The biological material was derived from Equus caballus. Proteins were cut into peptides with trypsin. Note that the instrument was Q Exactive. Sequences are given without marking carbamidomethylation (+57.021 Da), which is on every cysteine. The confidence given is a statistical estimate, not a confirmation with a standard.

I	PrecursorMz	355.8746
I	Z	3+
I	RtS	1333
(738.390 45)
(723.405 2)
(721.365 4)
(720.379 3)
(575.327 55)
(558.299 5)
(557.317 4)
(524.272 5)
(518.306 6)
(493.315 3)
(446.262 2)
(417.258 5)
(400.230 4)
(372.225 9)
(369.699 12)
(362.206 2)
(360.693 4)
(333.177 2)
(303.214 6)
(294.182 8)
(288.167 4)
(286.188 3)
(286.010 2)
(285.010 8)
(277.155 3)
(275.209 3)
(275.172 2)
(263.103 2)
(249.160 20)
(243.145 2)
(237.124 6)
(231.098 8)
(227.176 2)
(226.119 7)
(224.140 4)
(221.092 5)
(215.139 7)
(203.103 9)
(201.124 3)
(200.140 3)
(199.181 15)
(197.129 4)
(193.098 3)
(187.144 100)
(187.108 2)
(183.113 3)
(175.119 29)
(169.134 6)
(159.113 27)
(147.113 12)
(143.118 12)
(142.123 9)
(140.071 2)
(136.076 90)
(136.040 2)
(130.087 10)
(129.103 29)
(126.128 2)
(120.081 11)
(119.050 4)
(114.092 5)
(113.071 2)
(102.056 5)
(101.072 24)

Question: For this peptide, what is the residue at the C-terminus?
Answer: R (arginine).

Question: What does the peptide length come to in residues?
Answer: It contains 9 residues.

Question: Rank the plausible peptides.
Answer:
* TLIYGTNKR	very strong, 99%

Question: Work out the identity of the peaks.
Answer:
a(2)+	187.144
imm(Y)	136.076
y(5)+	575.327
y(6)+	738.390
y(1)+	175.119
internal IY-CO	249.160
internal LI-CO	199.181
y(6)++	369.699
b(2)+	215.139
y(2)+	303.214
y(4)+	518.306
y(3)+	417.258
y(5)-NH3+	558.299
internal YG	221.092
y(5)++	288.167
y(5)-H2O+	557.317
b(2)-H2O+	197.129
y(6)-NH3+	721.365
y(3)-NH3+	400.230
y(6)-H2O++	360.693
internal IY	277.155
internal YG-CO	193.098
y(2)-NH3+	286.188
y(6)-H2O+	720.379
internal NK	243.145
internal LI	227.176